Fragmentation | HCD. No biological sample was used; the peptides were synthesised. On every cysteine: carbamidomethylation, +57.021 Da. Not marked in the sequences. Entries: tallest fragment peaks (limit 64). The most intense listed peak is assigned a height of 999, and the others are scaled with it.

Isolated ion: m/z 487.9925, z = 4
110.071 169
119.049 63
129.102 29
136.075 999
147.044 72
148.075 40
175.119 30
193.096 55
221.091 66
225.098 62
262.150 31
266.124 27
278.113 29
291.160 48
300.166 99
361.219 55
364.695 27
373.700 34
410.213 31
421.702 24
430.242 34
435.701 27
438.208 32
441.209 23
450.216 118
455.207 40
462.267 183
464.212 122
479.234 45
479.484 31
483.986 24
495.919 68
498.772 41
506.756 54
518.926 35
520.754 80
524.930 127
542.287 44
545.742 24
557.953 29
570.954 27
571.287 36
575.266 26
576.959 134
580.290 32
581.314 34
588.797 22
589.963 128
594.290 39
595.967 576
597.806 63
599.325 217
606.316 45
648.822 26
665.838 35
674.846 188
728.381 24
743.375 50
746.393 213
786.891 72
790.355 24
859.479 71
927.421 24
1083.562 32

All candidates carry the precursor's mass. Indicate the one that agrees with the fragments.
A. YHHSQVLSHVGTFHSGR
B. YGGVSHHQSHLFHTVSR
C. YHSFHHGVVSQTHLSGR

B

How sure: 99%
Interpreted peaks: [(136.08, "immonium Y"), (595.97, "y16^3+"), (599.33, "y5"), (746.39, "y6"), (674.85, "y11^2+"), (462.27, "y4"), (110.07, "immonium H"), (576.96, "y15^3+"), (524.93, "y13^3+"), (464.21, "b5"), (300.17, "y5^2+"), (786.89, "y13^2+"), (859.48, "y7"), (495.92, "y12^3+"), (221.09, "b2"), (597.81, "y10-NH3^2+"), (225.10, "internal-SH"), (193.10, "a2"), (361.22, "y3"), (743.38, "y12^2+"), (291.16, "y5-H2O^2+"), (606.32, "y10^2+"), (542.29, "y9^2+"), (498.77, "y8^2+"), (665.84, "y11-H2O^2+"), (581.31, "y5-H2O"), (430.24, "y7^2+"), (373.70, "y6^2+"), (1083.56, "y9"), (262.15, "y2"), (175.12, "y1"), (278.11, "b3"), (557.95, "y14^3+"), (266.12, "internal-HQ"), (364.70, "y6-H2O^2+"), (728.38, "y6-H2O"), (545.74, "b10^2+")]